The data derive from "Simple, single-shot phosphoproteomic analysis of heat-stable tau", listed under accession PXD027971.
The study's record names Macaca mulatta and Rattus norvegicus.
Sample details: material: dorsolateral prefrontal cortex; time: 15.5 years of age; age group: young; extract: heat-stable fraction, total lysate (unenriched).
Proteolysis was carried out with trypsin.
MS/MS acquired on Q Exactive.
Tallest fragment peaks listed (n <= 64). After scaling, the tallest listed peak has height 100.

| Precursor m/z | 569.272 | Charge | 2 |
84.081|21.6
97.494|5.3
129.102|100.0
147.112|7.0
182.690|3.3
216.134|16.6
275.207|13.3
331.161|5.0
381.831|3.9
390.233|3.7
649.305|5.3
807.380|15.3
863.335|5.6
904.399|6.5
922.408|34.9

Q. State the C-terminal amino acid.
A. Lysine (K)

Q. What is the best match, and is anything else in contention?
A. {"SKDGTGSDDKK": 0.99}

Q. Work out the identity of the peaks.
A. imm(K-NH3) at 84.081, y1-H2O at 129.102, y1 at 147.112, b2 at 216.134, y2 at 275.207, b3 at 331.161, y3 at 390.233, y8 at 807.380, b9 at 863.335, y9-H2O at 904.399, y9 at 922.408

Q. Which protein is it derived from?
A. Microtubule-associated protein tau (MAPT, P57786, Macaca mulatta), residues 131 to 141; number of other genes with the same peptide: 1.